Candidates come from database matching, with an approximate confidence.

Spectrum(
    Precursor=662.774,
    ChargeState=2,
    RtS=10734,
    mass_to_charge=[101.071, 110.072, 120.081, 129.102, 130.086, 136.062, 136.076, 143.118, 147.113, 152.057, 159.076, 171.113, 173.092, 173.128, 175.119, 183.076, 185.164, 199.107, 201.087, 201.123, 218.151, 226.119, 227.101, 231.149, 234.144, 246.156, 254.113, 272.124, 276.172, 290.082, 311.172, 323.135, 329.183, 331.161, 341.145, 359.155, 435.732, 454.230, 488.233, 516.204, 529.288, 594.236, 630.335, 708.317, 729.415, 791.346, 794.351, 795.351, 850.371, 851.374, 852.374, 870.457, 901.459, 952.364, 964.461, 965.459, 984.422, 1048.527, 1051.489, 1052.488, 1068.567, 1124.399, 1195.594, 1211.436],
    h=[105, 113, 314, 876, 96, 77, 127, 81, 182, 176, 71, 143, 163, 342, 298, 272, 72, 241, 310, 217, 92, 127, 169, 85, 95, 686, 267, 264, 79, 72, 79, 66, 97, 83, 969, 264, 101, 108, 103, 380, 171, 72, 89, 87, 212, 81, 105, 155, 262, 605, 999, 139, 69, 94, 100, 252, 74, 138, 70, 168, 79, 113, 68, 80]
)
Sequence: LSGDC[Carboxymethyl]C[Carboxymethyl]TPWAR (90%)
Mods: carboxymethylation on C5 and carboxymethylation on C6 | Formula: C54H81N15O20S2 | Matched intensity: 17% | Bond coverage: 8 of 10 | Measured neutral mass: 1323.533 Da | Order not fixed by the main ion series: G3-D4, P8-W9
Marked peaks:
m/z 173.128: a2
m/z 175.119: y1
m/z 201.123: b2
m/z 246.156: y2
m/z 529.288: y4
m/z 630.335: y5
m/z 791.346: y6
m/z 952.364: y7
m/z 1124.399: y9
m/z 1211.436: y10

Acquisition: Organisms in this study: Callithrix jacchus and Mus musculus. Experimental condition: health: normal; time: adult; extract: postsynaptic density fraction. Digestion of the proteins employed trypsin. Spectra were recorded on Q Exactive HF-X using HCD fragmentation.